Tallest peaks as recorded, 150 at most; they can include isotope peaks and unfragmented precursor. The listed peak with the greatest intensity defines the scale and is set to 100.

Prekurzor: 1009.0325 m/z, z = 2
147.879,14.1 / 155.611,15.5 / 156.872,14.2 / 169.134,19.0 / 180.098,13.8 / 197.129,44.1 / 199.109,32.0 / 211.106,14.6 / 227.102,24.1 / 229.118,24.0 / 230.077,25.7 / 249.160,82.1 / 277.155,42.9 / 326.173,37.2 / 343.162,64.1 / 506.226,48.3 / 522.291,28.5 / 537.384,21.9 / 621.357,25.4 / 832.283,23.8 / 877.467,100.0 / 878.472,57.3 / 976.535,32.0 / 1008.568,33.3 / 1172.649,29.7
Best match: YLNDLPEPVVPLDLYEK (highly likely)
Elemental formula: C95H145N19O29
Mass error: +2.4 ppm
Intensity explained: 83%
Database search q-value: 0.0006
Neutral mass: 2016.050 Da
Fragment assignments: 877.467: y_7; 249.160: a_2; 343.162: LND internal; 878.472: y_7 iso1; 506.226: b_4; 197.129: PV internal; 277.155: b_2; 326.173: DLP internal; 199.109: PE-28 internal; 976.535: y_8; 1172.649: y_10; 522.291: PEPVV internal; 230.077: ND internal; 621.357: PVVPLD internal; 227.102: PE internal; 229.118: DL internal; 169.134: PV-28 internal

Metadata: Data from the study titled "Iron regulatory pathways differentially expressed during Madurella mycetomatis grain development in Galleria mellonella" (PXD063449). Material from Madurella mycetomatis was analysed. Sample conditions: strain: MM55; material: mycelia; treatment: iron limitation; time: 7 days; medium: iron-deplete yeast nitrogen base with glucose and glutamine, pH 6.5; extract: SDS lysate, FASP tryptic digest. Enzyme: trypsin. Setup: Q Exactive, HCD.